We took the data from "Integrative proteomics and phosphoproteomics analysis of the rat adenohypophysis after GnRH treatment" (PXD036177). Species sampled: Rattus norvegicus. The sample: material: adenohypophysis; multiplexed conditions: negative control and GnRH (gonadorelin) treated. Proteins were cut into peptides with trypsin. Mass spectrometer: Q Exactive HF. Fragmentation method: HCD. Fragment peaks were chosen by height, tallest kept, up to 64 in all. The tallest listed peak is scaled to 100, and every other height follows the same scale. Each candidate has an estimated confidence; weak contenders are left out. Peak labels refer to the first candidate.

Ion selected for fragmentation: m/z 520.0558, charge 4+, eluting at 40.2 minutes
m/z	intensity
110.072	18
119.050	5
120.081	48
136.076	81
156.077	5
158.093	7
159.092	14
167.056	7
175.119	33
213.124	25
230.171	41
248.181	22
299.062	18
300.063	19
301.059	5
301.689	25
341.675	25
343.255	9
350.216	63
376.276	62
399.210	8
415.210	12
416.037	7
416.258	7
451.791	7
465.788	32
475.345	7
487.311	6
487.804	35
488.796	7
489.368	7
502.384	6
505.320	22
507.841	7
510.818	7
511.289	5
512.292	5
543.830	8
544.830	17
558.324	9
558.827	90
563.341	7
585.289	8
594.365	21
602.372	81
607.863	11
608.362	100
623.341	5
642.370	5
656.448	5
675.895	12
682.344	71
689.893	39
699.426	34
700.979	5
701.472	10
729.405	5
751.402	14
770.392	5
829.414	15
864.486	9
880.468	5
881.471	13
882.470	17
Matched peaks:
mz,ion
376.276,y1
505.320,y2
602.372,y3
301.689,y3(2+)
699.426,y4
350.216,y4(2+)
416.258,b3(2+)
465.788,b4(2+)
558.827,b5(2+)
608.362,b6(2+)
689.893,b7(2+)
487.311,y2-18
136.076,imm(Y)
159.092,imm(W)
230.171,tag ion
Peptide matches: {"[TMT6plex]-EDK[TMT6plex]VWVYPPEK[TMT6plex]": 0.99}
Precursor mass error: +3.7 ppm
Explained intensity: 52%
Backbone bonds with an ion: 8 of 10
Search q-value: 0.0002
Protein match: Hemopexin (Hpx, P20059)
Protein positions: 112-122
Species: Rattus norvegicus
Observed mass: 2076.194 Da
Order not fixed by the main ion series: E1-K3